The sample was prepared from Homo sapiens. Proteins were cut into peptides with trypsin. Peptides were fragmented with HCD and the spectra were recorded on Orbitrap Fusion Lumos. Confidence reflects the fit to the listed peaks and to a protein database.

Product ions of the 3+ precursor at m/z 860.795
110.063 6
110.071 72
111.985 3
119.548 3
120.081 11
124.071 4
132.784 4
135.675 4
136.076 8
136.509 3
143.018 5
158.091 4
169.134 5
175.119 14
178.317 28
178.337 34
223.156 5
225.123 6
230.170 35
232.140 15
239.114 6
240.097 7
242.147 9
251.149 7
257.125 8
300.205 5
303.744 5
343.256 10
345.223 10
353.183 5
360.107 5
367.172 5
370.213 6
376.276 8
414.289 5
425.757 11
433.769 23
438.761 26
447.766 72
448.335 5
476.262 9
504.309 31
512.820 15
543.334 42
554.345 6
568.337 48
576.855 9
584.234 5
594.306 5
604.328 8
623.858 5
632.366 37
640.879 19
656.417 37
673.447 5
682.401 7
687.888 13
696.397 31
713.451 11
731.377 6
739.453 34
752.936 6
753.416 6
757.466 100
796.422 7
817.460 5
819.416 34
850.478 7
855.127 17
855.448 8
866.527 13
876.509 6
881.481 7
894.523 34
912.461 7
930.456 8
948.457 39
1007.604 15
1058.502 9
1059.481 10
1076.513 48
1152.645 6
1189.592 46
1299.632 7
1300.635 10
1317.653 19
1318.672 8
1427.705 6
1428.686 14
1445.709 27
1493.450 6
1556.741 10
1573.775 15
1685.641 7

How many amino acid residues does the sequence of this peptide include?
20 residues.

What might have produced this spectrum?
1. [+229.1629]-IAEITHLQQQLQESQQMLGR (0.99)

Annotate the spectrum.
175.12 y1; 232.14 y2; 345.22 y3; 476.26 y4; 604.33 y5; 819.42 y7; 948.46 y8; 1076.51 y9; 1189.59 y10; 1317.65 y11; 1445.71 y12; 1573.78 y13; 912.46 y15++; 343.26 b1; 414.29 b2; 543.33 b3; 656.42 b4; 757.47 b5; 894.52 b6; 447.77 b6++; 1007.60 b7; 504.31 b7++; 568.34 b8++; 632.37 b9++; 696.40 b10++; 752.94 b11++; 881.48 b13++; 158.09 y1-NH3; 930.46 y8-H2O; 1058.50 y9-H2O; 1059.48 y9-NH3; 1299.63 y11-H2O; 1300.64 y11-NH3; 1427.71 y12-H2O; 1428.69 y12-NH3; 1556.74 y13-NH3; 739.45 b5-H2O; 876.51 b6-H2O; 438.76 b6-H2O++; 623.86 b9-NH3++; 687.89 b10-NH3++; 866.53 a6; 855.13 precursor-NH3+++; 223.16 internal-HL-CO; 239.11 internal-TH; 242.15 internal-LQ; 251.15 internal-HL; 257.13 internal-QQ; 110.07 imm(H); 230.17 tag ion

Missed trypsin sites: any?
No site was missed.

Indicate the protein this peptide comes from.
Intersectin-1 (ITSN1, Q15811), residues 521 to 540.

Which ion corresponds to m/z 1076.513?
The ion y9 accounts for m/z 1076.513: the last 9 residues (QESQQMLGR), charge 1+.

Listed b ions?
b1, b2, b3, b4, b5, b6, b7, b8, b9, b10, b11 and b13.